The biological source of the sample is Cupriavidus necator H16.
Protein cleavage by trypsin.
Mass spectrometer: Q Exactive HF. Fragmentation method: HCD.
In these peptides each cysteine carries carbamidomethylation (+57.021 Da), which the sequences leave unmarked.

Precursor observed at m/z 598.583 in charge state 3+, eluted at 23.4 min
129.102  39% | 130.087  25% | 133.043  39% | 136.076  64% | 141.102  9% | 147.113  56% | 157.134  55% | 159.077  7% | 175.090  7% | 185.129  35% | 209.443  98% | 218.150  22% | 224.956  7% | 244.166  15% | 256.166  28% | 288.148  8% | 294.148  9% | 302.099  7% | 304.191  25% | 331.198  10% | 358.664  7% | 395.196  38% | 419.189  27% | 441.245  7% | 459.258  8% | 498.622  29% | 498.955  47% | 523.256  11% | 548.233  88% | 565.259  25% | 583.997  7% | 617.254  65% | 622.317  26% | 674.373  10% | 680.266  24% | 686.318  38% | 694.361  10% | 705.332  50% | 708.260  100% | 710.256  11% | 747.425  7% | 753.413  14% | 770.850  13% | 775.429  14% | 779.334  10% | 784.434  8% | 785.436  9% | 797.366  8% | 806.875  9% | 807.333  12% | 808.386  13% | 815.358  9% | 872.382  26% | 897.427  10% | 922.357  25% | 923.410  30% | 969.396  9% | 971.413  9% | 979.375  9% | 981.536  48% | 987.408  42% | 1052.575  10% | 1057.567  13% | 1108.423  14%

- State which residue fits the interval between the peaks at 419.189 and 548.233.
  The separation is 129.044, consistent with glutamate (E) at residue mass 129.043.

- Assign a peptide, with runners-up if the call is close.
  RMMECVDGEYQTM[Oxidation]K [near certain]

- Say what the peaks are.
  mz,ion
129.102,y1-H2O
130.087,y1-NH3
133.043,C(cam) immonium
136.076,Y immonium
147.113,y1
288.148,b2
294.148,y2
302.099,int DGE
331.198,y3-CH4SO
395.196,y3
419.189,b3
459.258,y4-CH4SO
523.256,y4
548.233,b4
622.317,y5-CH4SO
680.266,a5
686.318,y5
708.260,b5
779.334,a6
807.333,b6
808.386,y7-CH4SO
815.358,y6
872.382,y7
922.357,b7
923.410,y8-CH4SO
969.396,y8-H2O
979.375,b8
987.408,y8
1108.423,b9

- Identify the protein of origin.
  Pyruvate dehydrogenase E1 component (pdhA, Q59097), residues 320 to 333.

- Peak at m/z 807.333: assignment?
  m/z 807.333 is due to b6, that is, the first 6 residues (RMMECV), charge 1+.